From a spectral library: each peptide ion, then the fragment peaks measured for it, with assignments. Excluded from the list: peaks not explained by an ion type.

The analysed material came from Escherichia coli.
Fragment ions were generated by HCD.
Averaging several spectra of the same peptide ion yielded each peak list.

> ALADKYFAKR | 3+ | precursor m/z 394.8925
mz[84.082]=235[immonium K-NH3] mz[86.098]=1000[immonium L/I] mz[120.082]=80[immonium F] mz[136.077]=56[immonium Y] mz[157.135]=511[a2] mz[175.120]=163[y1]
mz[185.130]=114[b2] mz[244.131]=52[internal DK] mz[303.216]=23[y2] mz[315.168]=71[internal ADK] mz[371.216]=34[y9 3+] mz[374.254]=70[y3]
mz[398.233]=33[y6-NH3 2+] mz[406.745]=167[y6 2+] mz[464.259]=101[y7 2+] mz[478.230]=37[internal ADKY] mz[490.772]=42[y8-H2O 2+] mz[499.778]=304[y8 2+]
mz[521.323]=205[y4] mz[556.321]=64[y9 2+] mz[684.387]=275[y5] mz[812.482]=39[y6]
Confidence: firm

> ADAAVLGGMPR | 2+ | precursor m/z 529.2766
mz[86.097]=1000[immonium L/I] mz[175.119]=113[y1] mz[187.072]=119[b2] mz[228.135]=53[internal LGG] mz[230.115]=59[a3] mz[242.150]=74[internal AAV]
mz[255.145]=122[y2-NH3] mz[258.109]=352[b3] mz[272.172]=65[y2] mz[284.197]=64[internal AVL] mz[329.146]=213[b4] mz[341.220]=81[internal AVLG]
mz[357.177]=66[internal DAAV] mz[428.213]=52[b5] mz[460.234]=92[y4] mz[517.255]=436[y5] mz[630.339]=493[y6] mz[729.407]=222[y7]
mz[800.442]=73[y8]
Confidence: firm

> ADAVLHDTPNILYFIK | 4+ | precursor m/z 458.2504
mz[120.081]=1000[immonium F] mz[129.102]=933[y1-H2O] mz[130.086]=452[y1-NH3] mz[136.076]=701[immonium Y] mz[147.113]=553[y1] mz[159.076]=152[a2]
mz[187.071]=236[b2] mz[258.108]=122[b3] mz[260.198]=323[y2] mz[277.154]=262[y4-NH3 2+] mz[366.180]=184[internal LHD] mz[407.262]=246[y3]
mz[570.331]=691[y4] mz[683.420]=205[y5] mz[823.395]=312[b8] mz[1034.492]=256[b10]
Confidence: firm